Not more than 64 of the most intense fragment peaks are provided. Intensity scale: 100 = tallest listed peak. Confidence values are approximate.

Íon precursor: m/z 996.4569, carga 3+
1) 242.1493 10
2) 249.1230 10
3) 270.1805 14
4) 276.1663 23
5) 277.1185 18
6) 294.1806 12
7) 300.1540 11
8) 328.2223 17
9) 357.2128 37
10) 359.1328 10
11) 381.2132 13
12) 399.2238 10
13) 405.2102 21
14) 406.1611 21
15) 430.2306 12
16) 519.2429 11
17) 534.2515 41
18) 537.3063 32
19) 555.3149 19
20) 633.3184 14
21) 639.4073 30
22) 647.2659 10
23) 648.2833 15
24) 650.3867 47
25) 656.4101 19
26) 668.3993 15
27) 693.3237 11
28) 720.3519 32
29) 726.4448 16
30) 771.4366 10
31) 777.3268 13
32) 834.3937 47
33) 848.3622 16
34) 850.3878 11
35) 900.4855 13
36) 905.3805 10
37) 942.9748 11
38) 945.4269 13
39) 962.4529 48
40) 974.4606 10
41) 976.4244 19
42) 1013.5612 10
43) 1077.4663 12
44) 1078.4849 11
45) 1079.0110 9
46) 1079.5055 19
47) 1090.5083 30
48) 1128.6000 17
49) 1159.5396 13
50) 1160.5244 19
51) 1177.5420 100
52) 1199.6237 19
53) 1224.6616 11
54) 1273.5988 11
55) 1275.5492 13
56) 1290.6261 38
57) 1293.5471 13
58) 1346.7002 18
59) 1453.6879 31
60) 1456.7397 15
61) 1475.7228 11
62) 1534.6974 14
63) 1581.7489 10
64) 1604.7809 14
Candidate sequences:
1. FEELEEAGATSELQYLSQQNSVEETR [90%]
Elemental formula: C126H195N33O51 | Precursor error: -6.4 ppm | Bond coverage: 22 of 25 | Stretches of unproven order: F1-E2, S11-E12, T25-R26
Interpreted peaks: 276.1663 is y2 +TR, 405.2102 is y3 +E, 534.2515 is y4 +E, 633.3184 is y5 +V, 720.3519 is y6 +S, 834.3937 is y7 +N, 962.4529 is y8 +Q, 1090.5083 is y9 +Q, 1177.5420 is y10 +S, 1290.6261 is y11 +L, 1453.6879 is y12 +Y, 1581.7489 is y13 +Q, 277.1185 is b2 +FE, 406.1611 is b3 +E, 519.2429 is b4 +L, 648.2833 is b5 +E, 777.3268 is b6 +E, 848.3622 is b7 +A, 905.3805 is b8 +G, 976.4244 is b9 +A, 1077.4663 is b10 +T, 1293.5471 is b12 +SE, 1534.6974 is b14 +LQ, 945.4269 is y8-NH3, 1159.5396 is y10-H2O, 1160.5244 is y10-NH3, 1273.5988 is y11-NH3, 249.1230 is a2, 242.1493 is internal-LQ
Probably co-isolated: M(ox)IQEEFADLEDPVLTAR (2+), giving 647.2659 is b5, 656.4101 is y6, 771.4366 is y7, 1013.5612 is y9, 1199.6237 is y11, 1346.7002 is y12, 1604.7809 is y14

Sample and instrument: Recorded for this sample: organism: Synechococcus; treatment: cyanophage infection. The peptides come from proteins digested with trypsin. Which instrument and fragmentation? Q Exactive and HCD.